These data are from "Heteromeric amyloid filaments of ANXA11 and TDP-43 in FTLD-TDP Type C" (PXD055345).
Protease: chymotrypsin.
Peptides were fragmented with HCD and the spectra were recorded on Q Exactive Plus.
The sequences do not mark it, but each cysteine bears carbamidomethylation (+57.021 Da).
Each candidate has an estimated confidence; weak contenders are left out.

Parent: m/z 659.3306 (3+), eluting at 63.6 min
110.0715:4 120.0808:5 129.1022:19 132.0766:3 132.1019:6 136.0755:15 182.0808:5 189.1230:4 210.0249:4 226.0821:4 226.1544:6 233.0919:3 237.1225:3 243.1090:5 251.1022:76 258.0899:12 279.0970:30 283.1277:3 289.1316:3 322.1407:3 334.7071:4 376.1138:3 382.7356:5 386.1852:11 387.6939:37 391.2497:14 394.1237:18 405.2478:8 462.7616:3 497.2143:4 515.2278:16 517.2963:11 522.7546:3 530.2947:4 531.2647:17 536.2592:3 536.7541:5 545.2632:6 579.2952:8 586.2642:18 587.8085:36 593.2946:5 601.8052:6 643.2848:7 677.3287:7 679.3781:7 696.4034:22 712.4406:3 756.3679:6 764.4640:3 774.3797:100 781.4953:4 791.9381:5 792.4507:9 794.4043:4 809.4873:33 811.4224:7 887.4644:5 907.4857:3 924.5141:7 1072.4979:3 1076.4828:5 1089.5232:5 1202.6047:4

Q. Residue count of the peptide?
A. The peptide has 17 residues.

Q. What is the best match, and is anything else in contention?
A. DYDPKKDNLIPCKEAGL (confident, 99%)

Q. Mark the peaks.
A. y1 = 132.10, y2 = 189.12, y5 = 517.30, y6 = 677.33, y7 = 774.38, y7^2 = 387.69, y8 = 887.46, y14^2 = 791.94, b2 = 279.10, b3 = 394.12, b9 = 1089.52, b9^2 = 545.26, b10 = 1202.60, b10^2 = 601.81, y7-H2O = 756.37, b3-H2O = 376.11, b9-NH3 = 1072.50, b9-H2O^2 = 536.26, b9-NH3^2 = 536.75, b10-NH3^2 = 593.29, a2 = 251.10, int PK = 226.15, int PC = 258.09, int CK = 289.13, int PCK = 386.19, int PCKE = 515.23, int PCKEA = 586.26, int PCKEAG = 643.28, int PKKDNL = 696.40, imm Y = 136.08

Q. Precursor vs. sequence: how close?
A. Theoretical m/z 659.3313; mass error -1.1 ppm.